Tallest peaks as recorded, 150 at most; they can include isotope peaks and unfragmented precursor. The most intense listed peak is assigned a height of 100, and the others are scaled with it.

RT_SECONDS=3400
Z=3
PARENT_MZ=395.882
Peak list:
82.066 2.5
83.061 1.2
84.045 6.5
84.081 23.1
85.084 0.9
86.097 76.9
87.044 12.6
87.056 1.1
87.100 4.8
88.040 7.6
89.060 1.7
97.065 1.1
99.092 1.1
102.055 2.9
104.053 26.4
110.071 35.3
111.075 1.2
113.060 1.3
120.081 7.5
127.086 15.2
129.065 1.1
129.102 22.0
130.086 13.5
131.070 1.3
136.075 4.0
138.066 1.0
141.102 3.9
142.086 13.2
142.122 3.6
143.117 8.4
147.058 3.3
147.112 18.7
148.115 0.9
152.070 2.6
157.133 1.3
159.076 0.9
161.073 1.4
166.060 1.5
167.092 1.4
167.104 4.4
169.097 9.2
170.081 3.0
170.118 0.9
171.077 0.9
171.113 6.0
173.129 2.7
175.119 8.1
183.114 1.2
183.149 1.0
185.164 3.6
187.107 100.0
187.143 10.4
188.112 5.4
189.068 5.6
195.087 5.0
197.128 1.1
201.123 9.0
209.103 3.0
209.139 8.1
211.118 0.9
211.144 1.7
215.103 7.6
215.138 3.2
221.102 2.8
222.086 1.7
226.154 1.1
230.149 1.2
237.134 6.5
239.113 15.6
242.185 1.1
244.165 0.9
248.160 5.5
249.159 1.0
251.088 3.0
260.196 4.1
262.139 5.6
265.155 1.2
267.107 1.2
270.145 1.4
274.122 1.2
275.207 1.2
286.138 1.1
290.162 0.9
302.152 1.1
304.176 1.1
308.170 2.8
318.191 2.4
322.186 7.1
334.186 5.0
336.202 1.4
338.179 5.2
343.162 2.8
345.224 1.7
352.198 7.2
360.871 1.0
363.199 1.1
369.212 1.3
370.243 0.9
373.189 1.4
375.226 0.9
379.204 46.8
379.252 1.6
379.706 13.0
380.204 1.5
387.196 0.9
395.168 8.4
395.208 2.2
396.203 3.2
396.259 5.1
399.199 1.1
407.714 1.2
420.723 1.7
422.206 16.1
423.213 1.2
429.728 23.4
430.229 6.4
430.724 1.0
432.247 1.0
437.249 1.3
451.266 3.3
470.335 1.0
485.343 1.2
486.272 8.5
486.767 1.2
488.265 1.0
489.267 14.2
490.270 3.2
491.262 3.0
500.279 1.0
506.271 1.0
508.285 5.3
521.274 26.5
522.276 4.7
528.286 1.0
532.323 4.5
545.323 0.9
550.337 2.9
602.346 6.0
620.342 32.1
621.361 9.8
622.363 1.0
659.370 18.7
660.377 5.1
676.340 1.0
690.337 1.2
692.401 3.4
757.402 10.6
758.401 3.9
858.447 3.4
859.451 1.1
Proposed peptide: DVITHVVC[+71.0371]TK [0.90]
Mods: propionamide on C8 | Calculated monoisotopic mass: 1184.6223 Da | Explained intensity: 63% | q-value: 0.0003 | From protein: Peptidylprolyl isomerase domain and WD repeat-containing protein 1 (Ppwd1, Q8CEC6) | Taxon: Mus musculus | Precursor neutral mass: 1184.624 Da | Residues whose order the peaks leave open: D1-V2
Peaks accounted for: 187.107 a2, 86.097 imm(L/I), 379.204 y6^2+, 110.071 imm(H), 620.342 y5, 521.274 y4, 429.728 y7^2+, 84.081 imm(K-NH3), 129.102 y1-H2O, 147.112 y1, 422.206 y3, 239.113 TH internal, 130.086 y1-NH3, 379.706 y6^2+ 13C, 757.402 y6, 187.143 IT-CO internal, 486.272 y8^2+, 209.139 HV-CO internal, 215.103 b2, 88.040 a1, 352.198 ITH internal, 237.134 HV internal, 430.229 y7^2+ 13C, 248.160 y2, 188.112 a2 13C, 338.179 THV internal, 334.186 ITH-H2O internal, 87.100 imm(L/I) 13C, 522.276 y4 13C, 758.401 y6 13C, 858.447 y7, 451.266 VITH internal, 215.138 IT internal, 221.102 TH-H2O internal, 420.723 y7-H2O^2+, 380.204 y6^2+ 13C2, 336.202 HVV internal, 373.189 VVC[+71.0371] internal, 437.249 THVV internal, 423.213 y3 13C, 230.149 y2-H2O, 111.075 imm(H) 13C, 274.122 VC[+71.0371] internal, 859.451 y7 13C, 197.128 IT-H2O internal, 148.115 y1 13C, 211.118 TH-CO internal, 85.084 imm(K-NH3) 13C

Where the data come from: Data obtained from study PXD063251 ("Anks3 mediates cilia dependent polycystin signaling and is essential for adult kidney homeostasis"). Taxonomy: Mus musculus. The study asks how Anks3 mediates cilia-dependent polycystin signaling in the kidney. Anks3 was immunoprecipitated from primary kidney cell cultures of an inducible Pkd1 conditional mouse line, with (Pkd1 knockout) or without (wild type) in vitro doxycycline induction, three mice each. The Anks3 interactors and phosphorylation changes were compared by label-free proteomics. Conditions of this sample: strain: Pkd1 flox/flox; Pax8rtTA; TetOCre; material: primary kidney cell culture; extract: anti-Anks3 immunoprecipitate, 75 kDa gel band. Protease used: trypsin. MS used: Q Exactive Plus.